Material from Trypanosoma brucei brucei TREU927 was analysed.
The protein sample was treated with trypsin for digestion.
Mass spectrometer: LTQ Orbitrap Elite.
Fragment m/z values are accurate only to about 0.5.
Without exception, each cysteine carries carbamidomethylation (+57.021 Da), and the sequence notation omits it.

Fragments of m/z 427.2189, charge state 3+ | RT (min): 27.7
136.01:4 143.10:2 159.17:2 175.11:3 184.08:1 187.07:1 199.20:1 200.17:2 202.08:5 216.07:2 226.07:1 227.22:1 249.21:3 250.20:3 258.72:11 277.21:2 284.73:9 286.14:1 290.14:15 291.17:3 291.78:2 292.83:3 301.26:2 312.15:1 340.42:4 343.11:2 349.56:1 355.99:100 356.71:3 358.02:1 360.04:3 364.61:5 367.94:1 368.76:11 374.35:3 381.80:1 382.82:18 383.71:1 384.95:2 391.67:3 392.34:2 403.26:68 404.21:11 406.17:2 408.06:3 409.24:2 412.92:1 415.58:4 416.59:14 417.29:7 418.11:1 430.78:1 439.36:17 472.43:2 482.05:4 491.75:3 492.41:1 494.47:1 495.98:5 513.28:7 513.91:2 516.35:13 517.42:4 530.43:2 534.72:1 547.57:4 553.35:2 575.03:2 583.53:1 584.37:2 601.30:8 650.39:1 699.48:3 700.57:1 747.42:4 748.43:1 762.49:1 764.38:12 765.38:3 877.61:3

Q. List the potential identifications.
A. {"WREEYLLDR": 0.99}

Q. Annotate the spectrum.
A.
| m/z | ion |
|---|---|
| 136.01 | immonium Y |
| 175.11 | y1 |
| 258.72 | y4++ |
| 290.14 | y2 |
| 301.26 | b4++ |
| 340.42 | y5++ |
| 382.82 | b5++ |
| 403.26 | y3 |
| 404.21 | y3 iso1 |
| 439.36 | b6++ |
| 495.98 | b7++ |
| 516.35 | y4 |
| 517.42 | y4 iso1 |
| 601.30 | b4 |
| 764.38 | b5 |
| 765.38 | b5 iso1 |

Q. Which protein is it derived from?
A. Uncharacterized protein (Tb11.01.2920, Q383G5), residues 49 to 57.

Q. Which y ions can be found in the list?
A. y1, y2, y3, y4 and y5.

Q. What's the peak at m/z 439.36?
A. The annotation at m/z 439.36 is b6++, which stands for the first 6 residues (WREEYL), charge 2+.